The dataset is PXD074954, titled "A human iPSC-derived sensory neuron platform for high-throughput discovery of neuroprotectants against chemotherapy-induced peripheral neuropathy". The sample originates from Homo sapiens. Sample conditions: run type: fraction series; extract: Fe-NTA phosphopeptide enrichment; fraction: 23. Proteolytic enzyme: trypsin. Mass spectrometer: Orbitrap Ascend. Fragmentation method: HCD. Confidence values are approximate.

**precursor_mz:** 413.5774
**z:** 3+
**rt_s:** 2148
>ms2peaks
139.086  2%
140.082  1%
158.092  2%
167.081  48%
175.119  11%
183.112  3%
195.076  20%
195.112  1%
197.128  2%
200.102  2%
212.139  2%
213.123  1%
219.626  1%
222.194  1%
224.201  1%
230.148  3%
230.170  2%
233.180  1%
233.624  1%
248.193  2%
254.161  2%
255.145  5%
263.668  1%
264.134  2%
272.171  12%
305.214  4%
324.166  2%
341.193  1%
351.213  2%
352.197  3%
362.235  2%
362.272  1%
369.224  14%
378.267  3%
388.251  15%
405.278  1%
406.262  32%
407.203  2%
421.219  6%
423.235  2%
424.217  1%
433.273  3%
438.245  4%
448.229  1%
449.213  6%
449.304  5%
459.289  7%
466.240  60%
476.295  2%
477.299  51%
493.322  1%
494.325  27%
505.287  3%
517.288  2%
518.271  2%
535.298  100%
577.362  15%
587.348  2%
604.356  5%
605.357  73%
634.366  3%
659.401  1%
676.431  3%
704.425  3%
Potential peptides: {"(tmtpro)-TAQVPS(-h2o)PPR": "90%"}
PTMs: a TMTpro tag on the N-terminus and dehydration on S6; Elemental formula: C49[13C]7H92N14[15N]2O15; Monoisotopic mass: 1237.7104 Da; Bonds covered: 8 of 8; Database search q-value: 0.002; Protein: Apoptotic chromatin condensation inducer in the nucleus (ACIN1, Q9UKV3); Residues whose order the peaks leave open: none
Peak assignments: 175.119 is y1, 272.171 is y2, 369.224 is y3, 438.245 is y4, 219.626 is y4++, 535.298 is y5, 634.366 is y6, 406.262 is b1, 477.299 is b2, 605.357 is b3, 704.425 is b4, 158.092 is y1-NH3, 254.161 is y2-H2O, 255.145 is y2-NH3, 351.213 is y3-H2O, 352.197 is y3-NH3, 421.219 is y4-NH3, 517.288 is y5-H2O, 518.271 is y5-NH3, 459.289 is b2-H2O, 587.348 is b3-H2O, 378.267 is a1, 449.304 is a2, 577.362 is a3, 676.431 is a4, 139.086 is PS(-h2o)-CO internal, 167.081 is PS(-h2o) internal, 195.112 is PP internal, 197.128 is VP internal, 200.102 is AQ internal, 264.134 is PS(-h2o)P internal, 305.214 is whole tag